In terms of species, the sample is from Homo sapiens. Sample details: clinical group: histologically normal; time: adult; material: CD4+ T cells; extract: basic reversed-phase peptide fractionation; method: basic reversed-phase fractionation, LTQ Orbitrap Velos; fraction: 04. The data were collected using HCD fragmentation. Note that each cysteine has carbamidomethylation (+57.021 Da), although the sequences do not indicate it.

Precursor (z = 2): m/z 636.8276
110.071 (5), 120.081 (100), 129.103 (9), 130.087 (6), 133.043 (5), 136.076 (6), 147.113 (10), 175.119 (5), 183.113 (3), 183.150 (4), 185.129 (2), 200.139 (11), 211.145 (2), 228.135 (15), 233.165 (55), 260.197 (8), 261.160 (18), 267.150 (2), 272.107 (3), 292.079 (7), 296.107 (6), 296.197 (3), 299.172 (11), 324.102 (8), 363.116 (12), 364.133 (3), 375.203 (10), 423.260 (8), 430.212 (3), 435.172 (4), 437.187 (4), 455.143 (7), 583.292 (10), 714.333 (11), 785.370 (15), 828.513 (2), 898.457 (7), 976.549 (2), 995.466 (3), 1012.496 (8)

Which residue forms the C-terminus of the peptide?
Lysine [K].

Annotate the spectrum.
immonium F	120.081
a2	233.165
b2	261.160
LN internal	228.135
y6	785.370
AMC internal	363.116
NLA internal	299.172
y5	714.333
LN-CO internal	200.139
y1	147.113
y4	583.292
b3	375.203
y1-H2O	129.103
CY internal	324.102
y8	1012.496
y3	423.260
y2	260.197
MC internal	292.079
y7	898.457
MCY internal	455.143
immonium Y	136.076
CY-CO internal	296.107
y1-NH3	130.087
immonium C(cam)	133.043
CYL internal	437.187
NLAM internal	430.212
LA internal	185.129

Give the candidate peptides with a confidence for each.
1. FLNLAMCYLK (confidence 0.99)

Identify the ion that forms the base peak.
m/z: 120.081 | Ion: immonium F | Description: the immonium ion of phenylalanine

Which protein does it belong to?
Peptidyl-prolyl cis-trans isomerase FKBP5 (FKBP5, Q13451), residues 320 to 329.

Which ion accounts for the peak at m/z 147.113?
The peak at m/z 147.113 is assigned to y1, which represents the last residue (K), charge 1+.